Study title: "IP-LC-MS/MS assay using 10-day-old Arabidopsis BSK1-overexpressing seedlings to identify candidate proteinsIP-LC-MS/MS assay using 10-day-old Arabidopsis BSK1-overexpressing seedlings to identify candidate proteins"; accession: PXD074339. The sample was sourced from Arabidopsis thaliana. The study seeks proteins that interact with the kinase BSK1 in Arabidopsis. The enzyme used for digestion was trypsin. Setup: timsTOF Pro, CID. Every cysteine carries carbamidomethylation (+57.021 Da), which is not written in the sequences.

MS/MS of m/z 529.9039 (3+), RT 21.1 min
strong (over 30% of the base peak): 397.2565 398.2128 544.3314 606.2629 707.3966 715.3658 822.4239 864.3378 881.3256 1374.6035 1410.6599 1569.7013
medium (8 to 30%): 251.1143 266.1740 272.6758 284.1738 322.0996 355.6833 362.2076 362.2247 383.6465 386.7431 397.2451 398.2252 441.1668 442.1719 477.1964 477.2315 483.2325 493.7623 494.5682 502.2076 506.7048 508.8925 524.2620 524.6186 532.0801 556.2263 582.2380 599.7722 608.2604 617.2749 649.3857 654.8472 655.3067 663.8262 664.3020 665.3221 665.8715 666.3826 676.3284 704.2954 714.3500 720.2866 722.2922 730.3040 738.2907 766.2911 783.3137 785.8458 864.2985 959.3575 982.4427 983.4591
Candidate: CTKSECDYFLHK
Estimated probability: 99%
Competing matches: -
Mods: only the fixed ones
Elemental formula: C68H102N18O22S2
Mass error: +2.6 ppm
Explained intensity: 47%
Backbone bonds with an ion: 9 of 11
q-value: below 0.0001
Precursor neutral mass: 1586.690 Da
Assigned peaks: 284.1738: y2, 397.2565: y3, 544.3314: y4, 707.3966: y5, 822.4239: y6, 982.4427: y7, 599.7722: y9^2, 663.8262: y10^2, 714.3500: y11^2, 606.2629: b5, 766.2911: b6, 383.6465: b6^2, 881.3256: b7, 441.1668: b7^2, 655.3067: y10-NH3^2, 1410.6599: y11-NH3, 864.2985: b7-NH3, 398.2252: internal-FLH